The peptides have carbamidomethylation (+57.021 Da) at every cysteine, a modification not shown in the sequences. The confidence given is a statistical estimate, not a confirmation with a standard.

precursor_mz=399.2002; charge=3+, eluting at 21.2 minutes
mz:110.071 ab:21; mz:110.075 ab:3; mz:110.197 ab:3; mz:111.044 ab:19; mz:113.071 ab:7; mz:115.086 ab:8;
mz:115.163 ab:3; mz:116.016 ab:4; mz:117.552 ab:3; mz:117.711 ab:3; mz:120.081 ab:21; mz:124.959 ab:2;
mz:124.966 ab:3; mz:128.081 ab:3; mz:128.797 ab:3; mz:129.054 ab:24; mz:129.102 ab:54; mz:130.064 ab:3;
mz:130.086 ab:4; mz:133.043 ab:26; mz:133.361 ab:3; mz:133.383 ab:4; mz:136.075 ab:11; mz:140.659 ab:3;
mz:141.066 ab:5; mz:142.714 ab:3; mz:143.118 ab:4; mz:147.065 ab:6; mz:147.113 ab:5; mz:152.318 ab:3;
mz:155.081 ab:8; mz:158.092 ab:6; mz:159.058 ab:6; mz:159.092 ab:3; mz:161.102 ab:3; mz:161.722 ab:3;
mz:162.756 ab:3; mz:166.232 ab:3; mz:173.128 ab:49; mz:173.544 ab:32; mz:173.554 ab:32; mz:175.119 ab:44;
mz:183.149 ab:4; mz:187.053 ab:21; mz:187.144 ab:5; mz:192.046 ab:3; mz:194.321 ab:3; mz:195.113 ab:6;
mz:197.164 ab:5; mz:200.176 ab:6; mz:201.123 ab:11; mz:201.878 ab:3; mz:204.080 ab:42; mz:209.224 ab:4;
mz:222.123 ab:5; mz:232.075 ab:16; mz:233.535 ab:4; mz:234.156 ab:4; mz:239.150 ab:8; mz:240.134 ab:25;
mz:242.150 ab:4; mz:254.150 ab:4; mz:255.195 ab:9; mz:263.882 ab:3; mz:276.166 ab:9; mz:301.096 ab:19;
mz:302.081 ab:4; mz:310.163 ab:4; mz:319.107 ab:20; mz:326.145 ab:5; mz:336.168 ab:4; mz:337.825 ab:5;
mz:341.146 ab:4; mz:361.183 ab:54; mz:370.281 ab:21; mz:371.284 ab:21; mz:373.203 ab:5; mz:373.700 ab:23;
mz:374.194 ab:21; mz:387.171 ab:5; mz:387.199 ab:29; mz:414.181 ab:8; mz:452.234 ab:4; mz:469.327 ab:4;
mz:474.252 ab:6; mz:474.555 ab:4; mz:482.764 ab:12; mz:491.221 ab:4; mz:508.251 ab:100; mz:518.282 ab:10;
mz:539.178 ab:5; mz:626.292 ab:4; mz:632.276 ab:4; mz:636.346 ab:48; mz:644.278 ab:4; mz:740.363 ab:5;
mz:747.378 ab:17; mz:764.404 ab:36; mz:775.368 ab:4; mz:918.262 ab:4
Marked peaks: 175.12 -> y1; 361.18 -> y3; 508.25 -> y4; 636.35 -> y5; 764.40 -> y6; 482.76 -> y8²⁺; 518.28 -> y9²⁺; 232.08 -> b2; 319.11 -> b3; 158.09 -> y1-NH3; 491.22 -> y4-NH3; 310.16 -> y5-NH3²⁺; 747.38 -> y6-NH3; 373.70 -> y6-H2O²⁺; 374.19 -> y6-NH3²⁺; 474.25 -> y8-NH3²⁺; 301.10 -> b3-H2O; 414.18 -> b4-H2O; 133.04 -> a1; 204.08 -> a2; 173.13 -> internal SI-CO; 201.12 -> internal SI; 242.15 -> internal IQ; 120.08 -> Imm-F
Peptide: CASIQKFGER (50%) or CASLQKFGER (50%)
Mass alone cannot separate the I and L versions.
Measured neutral mass: 1194.579 Da

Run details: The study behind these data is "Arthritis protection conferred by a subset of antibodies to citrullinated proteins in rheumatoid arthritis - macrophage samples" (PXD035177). This sample is of Mus musculus origin. Digestion was done with trypsin. Instrument: Orbitrap Fusion Lumos; fragmentation: HCD.